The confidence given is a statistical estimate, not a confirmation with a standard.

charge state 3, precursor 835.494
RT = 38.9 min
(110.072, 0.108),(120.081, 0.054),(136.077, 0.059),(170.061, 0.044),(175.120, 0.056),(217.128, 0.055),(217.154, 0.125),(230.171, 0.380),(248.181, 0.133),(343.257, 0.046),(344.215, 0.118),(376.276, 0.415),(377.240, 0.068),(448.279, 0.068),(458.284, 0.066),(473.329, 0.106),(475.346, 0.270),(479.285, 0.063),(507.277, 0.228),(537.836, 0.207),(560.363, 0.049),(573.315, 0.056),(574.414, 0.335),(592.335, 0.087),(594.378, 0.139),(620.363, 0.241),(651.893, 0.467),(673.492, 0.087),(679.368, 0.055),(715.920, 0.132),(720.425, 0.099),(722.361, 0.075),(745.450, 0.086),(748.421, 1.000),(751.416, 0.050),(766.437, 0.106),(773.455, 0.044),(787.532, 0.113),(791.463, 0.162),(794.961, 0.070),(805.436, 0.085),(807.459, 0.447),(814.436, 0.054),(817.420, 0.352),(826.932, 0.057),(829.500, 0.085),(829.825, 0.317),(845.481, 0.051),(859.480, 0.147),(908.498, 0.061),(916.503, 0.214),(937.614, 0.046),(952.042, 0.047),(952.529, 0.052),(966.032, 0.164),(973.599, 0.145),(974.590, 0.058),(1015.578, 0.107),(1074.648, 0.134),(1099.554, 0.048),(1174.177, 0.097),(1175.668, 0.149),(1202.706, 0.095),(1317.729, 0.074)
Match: [TMT6plex]-LERPVIHIDQTGENVVVK[TMT6plex]
Match confidence: high, 99%
Lower-ranked matches: none
Mods: a TMT 6/10/11-plex tag on the N-terminus and a TMT 6/10/11-plex tag on K18
Calculated monoisotopic mass: 2503.4528 Da
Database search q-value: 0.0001
Taxon: Rattus norvegicus
Neutral mass: 2503.460 Da
Residues the ladder does not order: E2-I6
Peak assignments:
immonium H	110.072
whole tag	230.171
b1	343.257
y1	376.276
y2	475.346
b7^2+	537.836
y3	574.414
b8^2+	594.378
b9^2+	651.893
y4	673.492
b10^2+	715.920
b11^2+	766.437
y5	787.532
b12^2+	794.961
precursor-18^3+	829.500
precursor-17^3+	829.825
b13^2+	859.480
b14^2+	916.503
b6	937.614
b15^2+	966.032
y7	973.599
b16^2+	1015.578
b7	1074.648
y9	1202.706
y10	1317.729

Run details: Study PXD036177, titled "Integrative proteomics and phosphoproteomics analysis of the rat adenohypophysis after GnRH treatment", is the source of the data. The biological material was derived from Rattus norvegicus. Conditions of this sample: material: adenohypophysis; multiplexed conditions: negative control and GnRH (gonadorelin) treated. Digestion was done with trypsin. Instrument: Q Exactive HF, HCD.